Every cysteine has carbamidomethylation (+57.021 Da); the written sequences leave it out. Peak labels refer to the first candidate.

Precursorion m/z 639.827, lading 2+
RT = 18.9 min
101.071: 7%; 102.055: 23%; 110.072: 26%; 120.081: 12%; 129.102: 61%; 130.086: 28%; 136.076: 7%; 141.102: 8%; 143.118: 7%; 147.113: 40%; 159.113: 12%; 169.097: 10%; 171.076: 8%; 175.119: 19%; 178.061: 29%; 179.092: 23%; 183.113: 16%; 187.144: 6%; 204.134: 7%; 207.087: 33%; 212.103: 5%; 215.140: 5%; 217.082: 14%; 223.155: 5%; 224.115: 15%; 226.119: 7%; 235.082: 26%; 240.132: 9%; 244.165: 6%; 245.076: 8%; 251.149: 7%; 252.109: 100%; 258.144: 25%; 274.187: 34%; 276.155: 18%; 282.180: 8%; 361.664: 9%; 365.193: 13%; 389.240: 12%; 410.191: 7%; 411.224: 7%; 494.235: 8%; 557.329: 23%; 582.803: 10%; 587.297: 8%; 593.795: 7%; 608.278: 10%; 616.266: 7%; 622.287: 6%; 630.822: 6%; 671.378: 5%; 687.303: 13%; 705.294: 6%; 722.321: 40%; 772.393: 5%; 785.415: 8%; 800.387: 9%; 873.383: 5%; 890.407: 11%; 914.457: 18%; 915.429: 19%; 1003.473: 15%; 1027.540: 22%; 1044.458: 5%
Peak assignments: immonium Q at 101.071; immonium E at 102.055; immonium H at 110.072; y1 at 175.119; a2 at 224.115; b2-17 at 235.082; b2 at 252.109; b4 at 494.235; b5 at 622.287; precursor-18(2+) at 630.822; y6 at 785.415; b7-17 at 873.383; b7 at 890.407; b8 at 1003.473; y8 at 1027.540
Best hit: HNEIQHMITR 50% or HNIEQHMITR 30% or EREM[+15.9949]RTALEK 5% or another sequence or form 15%

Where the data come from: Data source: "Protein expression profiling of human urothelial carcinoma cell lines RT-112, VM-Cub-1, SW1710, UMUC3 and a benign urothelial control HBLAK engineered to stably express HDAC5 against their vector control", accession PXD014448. Sample: Homo sapiens. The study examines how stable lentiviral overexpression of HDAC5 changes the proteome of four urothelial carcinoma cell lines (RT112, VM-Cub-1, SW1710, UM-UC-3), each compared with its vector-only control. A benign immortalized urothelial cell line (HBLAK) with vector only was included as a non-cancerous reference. Conditions of this sample: strain: UM-UC-3; material: cultured cells; genotype: HDAC5 overexpression (lentiviral); health: urothelial carcinoma; medium: DMEM GlutaMAX with 10% fetal calf serum. Proteins were digested with trypsin. Instrument used: Q Exactive. Fragmentation used: HCD.